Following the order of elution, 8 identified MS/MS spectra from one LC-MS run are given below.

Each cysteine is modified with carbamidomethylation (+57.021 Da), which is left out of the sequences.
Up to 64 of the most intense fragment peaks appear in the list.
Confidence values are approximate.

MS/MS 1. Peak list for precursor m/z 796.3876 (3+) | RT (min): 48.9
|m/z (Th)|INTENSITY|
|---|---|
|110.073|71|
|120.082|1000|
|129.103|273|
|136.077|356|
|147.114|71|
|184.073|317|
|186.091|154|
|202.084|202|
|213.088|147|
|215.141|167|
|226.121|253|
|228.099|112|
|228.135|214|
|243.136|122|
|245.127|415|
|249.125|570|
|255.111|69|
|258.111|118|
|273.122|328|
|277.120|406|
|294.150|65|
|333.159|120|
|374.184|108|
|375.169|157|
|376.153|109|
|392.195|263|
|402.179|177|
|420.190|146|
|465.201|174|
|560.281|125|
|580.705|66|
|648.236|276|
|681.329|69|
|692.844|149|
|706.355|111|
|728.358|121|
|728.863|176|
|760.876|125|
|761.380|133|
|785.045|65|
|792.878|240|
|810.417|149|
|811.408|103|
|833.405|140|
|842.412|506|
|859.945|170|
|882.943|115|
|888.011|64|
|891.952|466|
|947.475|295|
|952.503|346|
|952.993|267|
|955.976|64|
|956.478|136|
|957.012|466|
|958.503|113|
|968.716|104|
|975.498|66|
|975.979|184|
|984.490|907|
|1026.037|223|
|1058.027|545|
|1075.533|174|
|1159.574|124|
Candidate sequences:
#1 GSGAFGQVVEATAHGLSHSQATM[+15.9949]K (prob. 0.99)
Calculated monoisotopic mass: 2386.1336 Da
Protein: Platelet-derived growth factor receptor beta (PDGFRB, P09619)
Ion assignments:
- 147.11: y1
- 294.15: y2
- 681.33: y6
- 1075.53: y10
- 692.84: y13(2+)
- 728.36: y14(2+)
- 792.88: y15(2+)
- 842.41: y16(2+)
- 891.95: y17(2+)
- 955.98: y18(2+)
- 984.49: y19(2+)
- 1058.03: y20(2+)
- 202.08: b3
- 273.12: b4
- 420.19: b5
- 129.10: y1-H2O
- 277.12: y2-NH3
- 810.42: y16-CH4SO(2+)
- 833.41: y16-H2O(2+)
- 859.95: y17-CH4SO(2+)
- 882.94: y17-H2O(2+)
- 947.48: y18-NH3(2+)
- 975.50: y19-H2O(2+)
- 975.98: y19-NH3(2+)
- 184.07: b3-H2O
- 255.11: b4-H2O
- 402.18: b5-H2O
- 245.13: a4
- 392.20: a5
- 228.14: internal QV
- 333.16: internal FGQ
- 110.07: imm(H)
- 120.08: imm(F)
- 728.86: y14(2+)+i
- 956.48: y18(2+)+i

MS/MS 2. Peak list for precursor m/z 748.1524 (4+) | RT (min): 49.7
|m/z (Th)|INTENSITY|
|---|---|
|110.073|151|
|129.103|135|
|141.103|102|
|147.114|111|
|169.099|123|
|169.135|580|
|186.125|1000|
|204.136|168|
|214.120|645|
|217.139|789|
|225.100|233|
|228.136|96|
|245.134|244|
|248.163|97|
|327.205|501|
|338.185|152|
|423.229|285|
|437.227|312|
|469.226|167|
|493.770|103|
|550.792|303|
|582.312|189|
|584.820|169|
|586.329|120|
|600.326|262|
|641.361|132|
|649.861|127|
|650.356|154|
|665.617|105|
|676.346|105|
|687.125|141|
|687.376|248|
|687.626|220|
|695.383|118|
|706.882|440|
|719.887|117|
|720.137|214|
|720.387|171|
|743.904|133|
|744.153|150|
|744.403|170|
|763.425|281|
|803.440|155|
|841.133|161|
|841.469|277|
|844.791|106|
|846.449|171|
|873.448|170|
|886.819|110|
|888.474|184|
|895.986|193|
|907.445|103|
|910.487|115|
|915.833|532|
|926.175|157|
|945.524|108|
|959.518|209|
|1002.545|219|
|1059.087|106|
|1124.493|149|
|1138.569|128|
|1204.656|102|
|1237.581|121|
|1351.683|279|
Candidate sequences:
#1 IMSHLGPHLNVVNLLGACTKGGPIYIIT selected as M+1 (prob. 0.85)
#2 IMSHLGPHLNVVN[+0.9840]LLGACTKGGPIYIIT (prob. 0.05)
Calculated monoisotopic mass: 2987.6089 Da
Protein: Platelet-derived growth factor receptor beta (PDGFRB, P09619)
Ion assignments for the leading candidate:
- 245.13: b2
- 469.23: b4
- 582.31: b5
- 873.45: b8
- 437.23: b8(2+)
- 493.77: b9(2+)
- 550.79: b10(2+)
- 600.33: b11(2+)
- 649.86: b12(2+)
- 706.88: b13(2+)
- 763.43: b14(2+)
- 1204.66: y11-H2O
- 217.14: a2
- 327.21: internal LNV
- 338.19: internal SHL
- 110.07: imm(H)

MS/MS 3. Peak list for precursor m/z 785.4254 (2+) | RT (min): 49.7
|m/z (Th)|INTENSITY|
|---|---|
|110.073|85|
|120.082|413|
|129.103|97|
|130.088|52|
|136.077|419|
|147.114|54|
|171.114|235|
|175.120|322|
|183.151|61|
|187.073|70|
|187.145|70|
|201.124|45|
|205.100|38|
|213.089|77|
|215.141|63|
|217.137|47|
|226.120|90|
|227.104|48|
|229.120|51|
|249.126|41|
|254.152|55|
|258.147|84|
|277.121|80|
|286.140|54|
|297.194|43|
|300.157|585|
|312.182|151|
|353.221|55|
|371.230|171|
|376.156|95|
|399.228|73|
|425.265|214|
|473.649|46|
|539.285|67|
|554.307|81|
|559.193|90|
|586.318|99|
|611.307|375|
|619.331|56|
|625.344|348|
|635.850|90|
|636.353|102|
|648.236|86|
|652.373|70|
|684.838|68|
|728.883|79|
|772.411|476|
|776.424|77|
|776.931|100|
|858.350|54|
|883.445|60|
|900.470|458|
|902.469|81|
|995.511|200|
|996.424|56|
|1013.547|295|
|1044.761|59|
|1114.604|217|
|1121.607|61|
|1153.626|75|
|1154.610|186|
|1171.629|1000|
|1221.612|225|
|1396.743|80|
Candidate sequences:
#1 LGEVGTLQFAELHR (prob. 0.99)
Calculated monoisotopic mass: 1568.8311 Da
Protein: Platelet-derived growth factor receptor beta (PDGFRB, P09619)
Ion assignments:
- 175.12: y1
- 312.18: y2
- 425.27: y3
- 554.31: y4
- 625.34: y5
- 772.41: y6
- 900.47: y7
- 1013.55: y8
- 1114.60: y9
- 1171.63: y10
- 586.32: y10(2+)
- 635.85: y11(2+)
- 728.88: y13(2+)
- 171.11: b2
- 300.16: b3
- 399.23: b4
- 883.45: y7-NH3
- 1153.63: y10-H2O
- 1154.61: y10-NH3
- 539.29: b6-H2O
- 652.37: b7-H2O
- 371.23: a4
- 776.42: prec-H2O(2+)
- 187.07: internal GE
- 187.15: internal TL-CO
- 201.12: internal EV-CO
- 215.14: internal TL
- 229.12: internal EV
- 258.15: internal VGT
- 286.14: internal GEV
- 110.07: imm(H)
- 120.08: imm(F)
- 636.35: y11(2+)+i
- 776.93: prec-H2O(2+)+i

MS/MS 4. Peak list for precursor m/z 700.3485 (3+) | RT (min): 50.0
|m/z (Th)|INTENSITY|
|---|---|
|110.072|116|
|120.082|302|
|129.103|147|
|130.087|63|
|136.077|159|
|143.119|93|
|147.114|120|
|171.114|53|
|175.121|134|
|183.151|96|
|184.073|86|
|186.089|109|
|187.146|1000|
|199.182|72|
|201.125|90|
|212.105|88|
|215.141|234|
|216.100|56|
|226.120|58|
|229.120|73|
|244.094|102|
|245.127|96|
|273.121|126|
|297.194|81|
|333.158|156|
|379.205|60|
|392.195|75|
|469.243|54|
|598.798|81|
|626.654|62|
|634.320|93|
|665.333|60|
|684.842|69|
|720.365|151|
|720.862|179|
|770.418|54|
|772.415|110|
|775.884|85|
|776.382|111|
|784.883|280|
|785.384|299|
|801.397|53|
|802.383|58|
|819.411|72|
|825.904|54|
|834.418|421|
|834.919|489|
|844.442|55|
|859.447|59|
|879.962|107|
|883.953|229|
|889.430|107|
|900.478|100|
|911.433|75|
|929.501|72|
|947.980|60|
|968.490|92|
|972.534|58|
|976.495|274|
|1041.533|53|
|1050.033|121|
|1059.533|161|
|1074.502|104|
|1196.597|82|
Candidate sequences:
#1 FGQVVEATAHGLSHSQATMK (prob. 0.99)
Calculated monoisotopic mass: 2098.0266 Da
Protein: Platelet-derived growth factor receptor beta (PDGFRB, P09619)
Ion assignments:
- 147.11: y1
- 379.21: y3
- 665.33: y6
- 889.43: y8
- 1059.53: y10
- 1196.60: y11
- 598.80: y11(2+)
- 634.32: y12(2+)
- 684.84: y13(2+)
- 720.37: y14(2+)
- 784.88: y15(2+)
- 834.42: y16(2+)
- 883.95: y17(2+)
- 947.98: y18(2+)
- 976.50: y19(2+)
- 333.16: b3
- 129.10: y1-H2O
- 130.09: y1-NH3
- 1041.53: y10-H2O
- 775.88: y15-H2O(2+)
- 825.90: y16-NH3(2+)
- 1050.03: prec(2+)
- 110.07: imm(H)
- 120.08: imm(F)
- 720.86: y14(2+)+i
- 776.38: y15-H2O(2+)+i
- 785.38: y15(2+)+i
- 834.92: y16(2+)+i

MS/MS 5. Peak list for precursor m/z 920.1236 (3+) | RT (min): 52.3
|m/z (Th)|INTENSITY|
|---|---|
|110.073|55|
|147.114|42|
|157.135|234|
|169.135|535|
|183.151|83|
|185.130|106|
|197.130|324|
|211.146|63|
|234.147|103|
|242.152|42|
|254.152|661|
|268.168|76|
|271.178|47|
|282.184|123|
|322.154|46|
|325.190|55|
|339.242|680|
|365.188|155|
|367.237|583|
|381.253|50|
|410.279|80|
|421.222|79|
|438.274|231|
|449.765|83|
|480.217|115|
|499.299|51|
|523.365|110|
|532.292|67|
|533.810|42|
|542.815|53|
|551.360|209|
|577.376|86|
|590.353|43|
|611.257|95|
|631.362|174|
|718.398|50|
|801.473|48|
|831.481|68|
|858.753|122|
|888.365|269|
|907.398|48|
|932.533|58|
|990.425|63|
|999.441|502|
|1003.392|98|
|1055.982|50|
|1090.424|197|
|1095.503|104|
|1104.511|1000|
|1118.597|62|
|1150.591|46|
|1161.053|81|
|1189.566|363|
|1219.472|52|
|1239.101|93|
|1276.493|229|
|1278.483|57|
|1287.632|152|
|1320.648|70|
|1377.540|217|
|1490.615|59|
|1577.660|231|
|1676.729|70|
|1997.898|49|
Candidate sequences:
#1 ALPVGLPLPSHVSLTGESDGGYMDMSK (prob. 0.99)
Calculated monoisotopic mass: 2757.3354 Da
Protein: Platelet-derived growth factor receptor beta (PDGFRB, P09619)
Ion assignments:
- 147.11: y1
- 234.15: y2
- 365.19: y3
- 480.22: y4
- 611.26: y5
- 888.37: y8
- 1003.39: y9
- 1090.42: y10
- 1219.47: y11
- 1276.49: y12
- 1377.54: y13
- 1490.62: y14
- 1577.66: y15
- 1676.73: y16
- 907.40: y17(2+)
- 999.44: y19(2+)
- 1055.98: y20(2+)
- 1104.51: y21(2+)
- 1161.05: y22(2+)
- 1189.57: y23(2+)
- 1239.10: y24(2+)
- 1287.63: y25(2+)
- 858.75: y25(3+)
- 185.13: b2
- 282.18: b3
- 381.25: b4
- 438.27: b5
- 551.36: b6
- 1095.50: y21-H2O(2+)
- 157.14: a2
- 410.28: a5
- 523.37: a6
- 169.14: internal PV-CO
- 183.15: internal LP-CO
- 197.13: internal PV
- 211.15: internal LP
- 254.15: internal PVG
- 268.17: internal GLP
- 322.15: internal PSH
- 367.24: internal LPVG
- 421.22: internal PSHV
- 532.29: internal PLPSH
- 577.38: internal PVGLPL
- 631.36: internal PLPSHV
- 110.07: imm(H)

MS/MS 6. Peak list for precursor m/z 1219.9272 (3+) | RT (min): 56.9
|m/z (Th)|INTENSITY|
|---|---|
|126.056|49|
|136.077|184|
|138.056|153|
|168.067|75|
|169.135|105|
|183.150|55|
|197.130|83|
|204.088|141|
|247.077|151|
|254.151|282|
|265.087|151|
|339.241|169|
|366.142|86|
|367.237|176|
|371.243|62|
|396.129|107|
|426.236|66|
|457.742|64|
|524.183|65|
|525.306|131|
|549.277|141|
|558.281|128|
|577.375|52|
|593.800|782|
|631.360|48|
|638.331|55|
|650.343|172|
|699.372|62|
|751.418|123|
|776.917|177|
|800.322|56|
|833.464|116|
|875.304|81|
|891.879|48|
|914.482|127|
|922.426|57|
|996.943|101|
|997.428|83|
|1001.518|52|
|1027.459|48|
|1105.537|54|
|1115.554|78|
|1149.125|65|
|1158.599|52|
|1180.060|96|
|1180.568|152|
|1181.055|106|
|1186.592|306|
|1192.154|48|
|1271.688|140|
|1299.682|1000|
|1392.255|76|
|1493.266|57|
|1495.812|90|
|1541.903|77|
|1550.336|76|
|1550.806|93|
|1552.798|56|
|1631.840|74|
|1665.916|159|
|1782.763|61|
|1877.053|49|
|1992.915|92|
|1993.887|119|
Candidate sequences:
#1 RPPSAELYSNALPVGLPLPSHVSLTGESDGGYMDM (prob. 0.90)
Calculated monoisotopic mass: 3656.7491 Da
Protein: Platelet-derived growth factor receptor beta (PDGFRB, P09619)
Ion assignments:
- 265.09: y2
- 396.13: y3
- 875.30: y8
- 1782.76: y17
- 891.88: y17(2+)
- 1992.92: y19
- 996.94: y19(2+)
- 1180.06: y23(2+)
- 638.33: b6
- 751.42: b7
- 914.48: b8
- 457.74: b8(2+)
- 1001.52: b9
- 1115.55: b10
- 558.28: b10(2+)
- 1186.59: b11
- 593.80: b11(2+)
- 1299.68: b12
- 650.34: b12(2+)
- 1495.81: b14
- 776.92: b15(2+)
- 1665.92: b16
- 833.46: b16(2+)
- 1192.15: b23(2+)
- 1392.26: b27(2+)
- 1493.27: b29(2+)
- 1631.84: b32(2+)
- 247.08: y2-H2O
- 549.28: b10-H2O(2+)
- 1158.60: a11
- 1271.69: a12
- 169.14: internal PV-CO
- 197.13: internal PV
- 254.15: internal PVG
- 367.24: internal LPVG
- 577.38: internal PVGLPL
- 631.36: internal PLPSHV
- 136.08: imm(Y)
- 1180.57: y23(2+)+i

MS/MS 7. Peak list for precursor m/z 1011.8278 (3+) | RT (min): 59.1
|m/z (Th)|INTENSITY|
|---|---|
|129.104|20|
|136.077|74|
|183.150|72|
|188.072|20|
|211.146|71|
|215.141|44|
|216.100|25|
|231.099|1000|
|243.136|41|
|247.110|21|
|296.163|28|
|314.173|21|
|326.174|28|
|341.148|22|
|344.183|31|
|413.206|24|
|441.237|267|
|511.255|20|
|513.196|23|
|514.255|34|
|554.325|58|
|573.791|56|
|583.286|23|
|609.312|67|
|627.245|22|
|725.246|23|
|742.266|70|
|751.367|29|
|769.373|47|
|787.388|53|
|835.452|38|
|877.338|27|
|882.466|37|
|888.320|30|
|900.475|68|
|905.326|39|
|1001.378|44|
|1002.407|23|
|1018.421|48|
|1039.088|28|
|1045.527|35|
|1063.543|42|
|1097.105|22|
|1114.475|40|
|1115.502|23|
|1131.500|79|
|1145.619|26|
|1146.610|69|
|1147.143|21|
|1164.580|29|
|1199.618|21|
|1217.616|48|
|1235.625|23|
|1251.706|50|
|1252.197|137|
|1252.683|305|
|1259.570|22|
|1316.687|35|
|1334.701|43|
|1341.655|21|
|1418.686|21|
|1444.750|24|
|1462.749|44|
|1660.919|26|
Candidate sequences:
#1 SPLDTSSVLYTAVQPNEGDNDYIIPLPD (prob. 0.90)
Calculated monoisotopic mass: 3032.4502 Da
Protein: Platelet-derived growth factor receptor beta (PDGFRB, P09619)
Ion assignments:
- 231.10: y2
- 344.18: y3
- 441.24: y4
- 554.33: y5
- 413.21: b4
- 514.26: b5
- 787.39: b8
- 900.48: b9
- 1063.54: b10
- 1164.58: b11
- 1235.63: b12
- 1334.70: b13
- 1462.75: b14
- 326.17: y3-H2O
- 769.37: b8-H2O
- 882.47: b9-H2O
- 1045.53: b10-H2O
- 1217.62: b12-H2O
- 1316.69: b13-H2O
- 1444.75: b14-H2O
- 183.15: internal PL-CO
- 211.15: internal PL
- 341.15: internal PNE
- 513.20: internal PNEGD
- 627.25: internal PNEGDN
- 136.08: imm(Y)

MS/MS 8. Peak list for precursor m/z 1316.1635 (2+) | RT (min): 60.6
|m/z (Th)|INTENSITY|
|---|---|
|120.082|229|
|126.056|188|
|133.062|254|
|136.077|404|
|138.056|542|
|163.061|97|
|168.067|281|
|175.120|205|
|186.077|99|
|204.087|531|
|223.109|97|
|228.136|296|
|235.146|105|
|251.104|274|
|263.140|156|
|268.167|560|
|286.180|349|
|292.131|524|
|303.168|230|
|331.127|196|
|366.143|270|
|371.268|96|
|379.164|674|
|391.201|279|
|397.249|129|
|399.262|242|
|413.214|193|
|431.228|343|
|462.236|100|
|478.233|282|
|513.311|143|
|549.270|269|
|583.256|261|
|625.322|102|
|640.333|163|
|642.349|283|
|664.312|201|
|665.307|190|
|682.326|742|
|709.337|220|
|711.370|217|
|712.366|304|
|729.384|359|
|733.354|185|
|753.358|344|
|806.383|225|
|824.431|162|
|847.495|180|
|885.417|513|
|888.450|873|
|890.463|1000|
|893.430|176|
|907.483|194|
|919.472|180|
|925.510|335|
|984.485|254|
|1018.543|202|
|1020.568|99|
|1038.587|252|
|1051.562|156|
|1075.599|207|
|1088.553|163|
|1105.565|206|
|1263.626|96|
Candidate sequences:
#1 ATLINESPVLSYMDLVGFSYQVAN (prob. 0.99)
Calculated monoisotopic mass: 2630.2938 Da
Protein: Platelet-derived growth factor receptor beta (PDGFRB, P09619)
Ion assignments:
- 133.06: y1
- 303.17: y3
- 431.23: y4
- 885.42: y8
- 984.49: y9
- 286.18: b3
- 399.26: b4
- 513.31: b5
- 642.35: b6
- 729.38: b7
- 925.51: b9
- 1038.59: b10
- 413.21: y4-H2O
- 268.17: b3-H2O
- 625.32: b6-NH3
- 711.37: b7-H2O
- 712.37: b7-NH3
- 907.48: b9-H2O
- 1020.57: b10-H2O
- 371.27: a4
- 292.13: internal GFS
- 331.13: internal NES
- 379.16: internal SYQ
- 391.20: internal YQV
- 397.25: internal SPVL
- 462.24: internal YQVA
- 478.23: internal SYQV
- 120.08: imm(F)
- 136.08: imm(Y)

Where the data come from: The sample was taken from Homo sapiens. Precursor fragmentation: HCD.